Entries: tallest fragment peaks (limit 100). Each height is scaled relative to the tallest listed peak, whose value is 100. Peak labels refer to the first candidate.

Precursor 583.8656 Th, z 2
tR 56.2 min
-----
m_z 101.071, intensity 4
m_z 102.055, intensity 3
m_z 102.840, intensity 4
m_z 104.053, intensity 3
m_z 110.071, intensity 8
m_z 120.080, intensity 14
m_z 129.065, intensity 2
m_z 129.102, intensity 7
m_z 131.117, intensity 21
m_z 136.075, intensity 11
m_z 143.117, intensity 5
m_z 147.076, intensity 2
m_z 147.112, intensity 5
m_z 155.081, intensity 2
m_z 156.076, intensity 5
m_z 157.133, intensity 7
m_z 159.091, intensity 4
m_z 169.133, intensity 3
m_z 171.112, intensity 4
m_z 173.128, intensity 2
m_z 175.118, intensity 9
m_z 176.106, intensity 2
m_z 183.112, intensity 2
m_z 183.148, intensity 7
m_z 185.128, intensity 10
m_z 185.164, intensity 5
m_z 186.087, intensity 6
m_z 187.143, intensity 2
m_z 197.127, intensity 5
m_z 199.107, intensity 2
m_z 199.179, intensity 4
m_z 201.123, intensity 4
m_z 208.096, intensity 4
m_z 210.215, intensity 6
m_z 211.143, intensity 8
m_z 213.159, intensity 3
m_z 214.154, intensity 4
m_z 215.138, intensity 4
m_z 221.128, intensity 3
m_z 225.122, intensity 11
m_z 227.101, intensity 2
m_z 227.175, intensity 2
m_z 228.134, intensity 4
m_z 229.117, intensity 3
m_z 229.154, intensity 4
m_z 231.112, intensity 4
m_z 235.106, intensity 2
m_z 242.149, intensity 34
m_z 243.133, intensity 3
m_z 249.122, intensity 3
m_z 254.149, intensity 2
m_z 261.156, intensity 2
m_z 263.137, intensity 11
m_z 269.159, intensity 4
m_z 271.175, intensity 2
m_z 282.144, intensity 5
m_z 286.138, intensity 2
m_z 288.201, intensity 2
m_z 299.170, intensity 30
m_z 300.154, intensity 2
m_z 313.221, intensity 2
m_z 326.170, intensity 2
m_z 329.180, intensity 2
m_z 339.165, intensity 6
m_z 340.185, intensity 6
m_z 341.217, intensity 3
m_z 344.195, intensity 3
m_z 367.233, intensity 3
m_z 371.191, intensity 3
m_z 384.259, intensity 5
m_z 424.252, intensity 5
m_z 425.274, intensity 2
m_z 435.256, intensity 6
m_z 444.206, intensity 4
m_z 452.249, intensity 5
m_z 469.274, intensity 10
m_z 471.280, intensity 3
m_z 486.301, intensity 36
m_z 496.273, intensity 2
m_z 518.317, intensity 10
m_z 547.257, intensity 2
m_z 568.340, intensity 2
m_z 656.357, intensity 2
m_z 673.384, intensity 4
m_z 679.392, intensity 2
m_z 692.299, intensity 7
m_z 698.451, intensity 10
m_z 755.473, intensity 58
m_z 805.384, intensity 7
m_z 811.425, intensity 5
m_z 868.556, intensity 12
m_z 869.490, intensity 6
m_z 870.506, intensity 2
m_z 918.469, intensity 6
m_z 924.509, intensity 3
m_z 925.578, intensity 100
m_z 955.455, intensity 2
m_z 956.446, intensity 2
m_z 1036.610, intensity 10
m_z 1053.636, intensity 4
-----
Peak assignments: 175.118 -> y1 +R; 288.201 -> y2 +L; 486.301 -> y4 +PT; 698.451 -> y6 +LV; 755.473 -> y7 +G; 868.556 -> y8 +L; 925.578 -> y9 +G; 1053.636 -> y10 +Q; 242.149 -> b2 +IQ; 299.170 -> b3 +G; 469.274 -> b5 +LG; 568.340 -> y5-NH3; 341.217 -> y6-NH3++; 1036.610 -> y10-NH3; 518.317 -> y10-H2O++; 225.122 -> b2-NH3; 282.144 -> b3-NH3; 452.249 -> b5-NH3; 214.154 -> a2; 271.175 -> a3; 143.117 -> internal-GL-CO; 169.133 -> internal-VP-CO; 171.112 -> internal-GL; 185.164 -> internal-LV-CO; 186.087 -> internal-QG; 187.143 -> internal-TL-CO; 197.127 -> internal-VP; 199.107 -> internal-PT; 213.159 -> internal-LV; 215.138 -> internal-TL; 228.134 -> internal-GLG; 367.233 -> internal-GLVP; 101.071 -> immonium Q
Possible identities:
1. IQGLGLVPTLR, probability 99%
Modifications: none
Molecular formula: C53H95N15O14
Calculated mass: 1165.7183 Da
Mass error: -1.4 ppm
Cleavages seen: 8 of 10
Protein: Uncharacterized protein ZK1073.1-like (LOC116302426, A0A6P8IKT5)
Protein positions: 302-312
Residues whose order the peaks leave open: L6-V7, P8-T9

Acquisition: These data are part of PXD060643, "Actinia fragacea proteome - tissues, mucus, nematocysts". The sample was sourced from Actinia fragacea. The sample: extract: SDT buffer protein extract, trypsin digest. Cleavage enzyme: trypsin. Fragment spectra were generated by HCD and measured on Q Exactive HF.